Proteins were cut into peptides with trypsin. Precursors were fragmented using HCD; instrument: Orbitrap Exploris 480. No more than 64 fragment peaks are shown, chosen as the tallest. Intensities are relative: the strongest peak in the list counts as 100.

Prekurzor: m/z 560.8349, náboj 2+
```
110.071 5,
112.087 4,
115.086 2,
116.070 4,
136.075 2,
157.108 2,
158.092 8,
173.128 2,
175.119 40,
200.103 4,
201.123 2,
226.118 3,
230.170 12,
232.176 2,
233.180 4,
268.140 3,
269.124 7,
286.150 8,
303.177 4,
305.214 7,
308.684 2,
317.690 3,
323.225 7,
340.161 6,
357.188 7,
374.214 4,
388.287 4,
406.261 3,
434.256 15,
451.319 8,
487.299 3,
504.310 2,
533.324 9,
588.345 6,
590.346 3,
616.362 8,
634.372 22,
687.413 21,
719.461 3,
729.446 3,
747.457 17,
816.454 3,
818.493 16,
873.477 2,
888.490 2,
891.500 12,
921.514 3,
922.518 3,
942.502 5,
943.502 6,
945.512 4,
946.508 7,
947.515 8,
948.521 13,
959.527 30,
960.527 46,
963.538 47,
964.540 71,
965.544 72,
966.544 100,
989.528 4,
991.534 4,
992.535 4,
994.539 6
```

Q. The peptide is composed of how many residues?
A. The peptide has 7 residues.

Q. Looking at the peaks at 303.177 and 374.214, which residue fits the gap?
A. Spacing 71.037 -> alanine (A), residue mass 71.037.

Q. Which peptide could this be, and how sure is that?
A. [+304.2071]-EVTLAQR - almost certain

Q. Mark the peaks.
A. 112.087 = immonium R-NH3 | 157.108 = y1-H2O+ | 158.092 = y1-NH3+ | 175.119 = y1+ | 286.150 = y2-NH3+ | 303.177 = y2+ | 305.214 = whole tag | 357.188 = y3-NH3+ | 374.214 = y3+ | 406.261 = a1+ | 434.256 = b1+ | 487.299 = y4+ | 533.324 = b2+ | 588.345 = y5+ | 616.362 = b3-H2O+ | 634.372 = b3+ | 687.413 = y6+ | 719.461 = a4+ | 729.446 = b4-H2O+ | 747.457 = b4+ | 818.493 = b5+

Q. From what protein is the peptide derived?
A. Supervillin (SVIL, O95425), residues 1610 to 1616.